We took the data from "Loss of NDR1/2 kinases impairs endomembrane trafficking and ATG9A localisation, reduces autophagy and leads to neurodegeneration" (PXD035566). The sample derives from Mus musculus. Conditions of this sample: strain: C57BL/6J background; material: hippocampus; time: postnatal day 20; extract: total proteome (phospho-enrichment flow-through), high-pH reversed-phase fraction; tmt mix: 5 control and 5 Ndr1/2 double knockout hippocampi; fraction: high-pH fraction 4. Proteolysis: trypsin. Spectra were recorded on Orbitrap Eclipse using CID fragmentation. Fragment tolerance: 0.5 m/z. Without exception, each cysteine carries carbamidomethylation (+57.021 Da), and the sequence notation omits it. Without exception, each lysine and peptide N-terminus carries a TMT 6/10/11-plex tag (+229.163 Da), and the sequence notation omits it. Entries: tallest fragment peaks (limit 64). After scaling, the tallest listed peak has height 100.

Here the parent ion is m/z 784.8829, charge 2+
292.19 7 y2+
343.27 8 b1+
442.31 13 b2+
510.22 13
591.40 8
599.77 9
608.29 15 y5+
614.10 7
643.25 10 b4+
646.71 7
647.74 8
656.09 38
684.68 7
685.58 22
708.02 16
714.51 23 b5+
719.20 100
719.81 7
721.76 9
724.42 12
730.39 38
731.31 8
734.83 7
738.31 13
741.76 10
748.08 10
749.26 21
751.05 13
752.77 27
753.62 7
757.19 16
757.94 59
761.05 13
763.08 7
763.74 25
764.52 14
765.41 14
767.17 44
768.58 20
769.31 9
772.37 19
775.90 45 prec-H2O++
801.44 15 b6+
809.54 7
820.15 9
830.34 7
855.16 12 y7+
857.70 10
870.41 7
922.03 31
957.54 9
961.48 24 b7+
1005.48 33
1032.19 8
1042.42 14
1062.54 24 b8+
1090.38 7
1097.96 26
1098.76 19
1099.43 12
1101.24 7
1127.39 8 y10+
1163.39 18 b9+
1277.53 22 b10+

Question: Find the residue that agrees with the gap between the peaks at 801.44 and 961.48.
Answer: A residue mass of 160.03, that of cysteine (C) with carbamidomethylation, matches the observed gap of 160.04.

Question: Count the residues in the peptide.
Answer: Residues: 12.

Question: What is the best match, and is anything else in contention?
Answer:
1) IVSNASCTTNCL, 0.99

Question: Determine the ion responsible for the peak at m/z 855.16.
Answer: m/z 855.16, ion y7+, the last 7 residues (SCTTNCL), charge 1+.